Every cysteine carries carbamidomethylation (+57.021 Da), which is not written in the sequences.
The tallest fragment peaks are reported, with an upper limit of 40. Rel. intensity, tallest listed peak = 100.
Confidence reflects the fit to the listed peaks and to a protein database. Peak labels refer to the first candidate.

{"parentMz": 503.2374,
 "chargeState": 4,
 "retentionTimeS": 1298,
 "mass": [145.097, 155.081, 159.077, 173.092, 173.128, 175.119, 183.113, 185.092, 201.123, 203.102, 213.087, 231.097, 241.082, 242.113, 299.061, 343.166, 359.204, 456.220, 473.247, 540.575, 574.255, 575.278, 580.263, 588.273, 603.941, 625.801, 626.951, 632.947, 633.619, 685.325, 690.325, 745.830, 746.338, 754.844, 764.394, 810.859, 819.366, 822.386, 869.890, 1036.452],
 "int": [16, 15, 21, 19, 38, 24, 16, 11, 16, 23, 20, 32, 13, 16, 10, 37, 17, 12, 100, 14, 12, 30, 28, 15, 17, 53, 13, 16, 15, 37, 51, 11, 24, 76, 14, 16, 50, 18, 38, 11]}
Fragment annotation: y1 +R 175.119, y3 +PS 359.204, y4 +N 473.247, y5 +D 588.273, y6 +P 685.325, y6²⁺ 343.166, y7 +H 822.386, y10²⁺ +GNR 575.278, y11²⁺ +T 625.801, y12²⁺ +E 690.325, y13²⁺ +E 754.844, y14²⁺ +E 819.366, y15²⁺ +T 869.890, y15³⁺ 580.263, y16³⁺ +A 603.941, y17³⁺ +S 632.947, b2 +LS 201.123, y4-NH3 456.220, y13-NH3²⁺ 746.338, y14-NH3²⁺ 810.859, b2-H2O 183.113, a2 173.128, AT-CO internal 145.097, AT-H2O internal 155.081, SA internal 159.077, AT internal 173.092, PS internal 185.092, TE-CO internal 203.102, PD internal 213.087, TE internal 231.097
Leading candidate: LSATEEETGNRHPDNPSR 99%
Calculated mass: 2008.9199 Da
Error: +0.3 ppm
Explained intensity: 87%
Bond coverage: 14 of 17
Protein: DUF2828 domain-containing protein (PANT1444_LOCUS16734, A0A7S0F598)
Residues: 260-277
Species: Phaeocystis antarctica
Neutral mass: 2008.920 Da
Residues the ladder does not order: G9-R11, P16-S17

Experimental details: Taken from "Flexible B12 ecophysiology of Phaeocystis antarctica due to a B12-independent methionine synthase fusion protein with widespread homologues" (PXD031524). Taxon: Phaeocystis antarctica. Cleaved with trypsin. Mass spectrometer used: Q Exactive.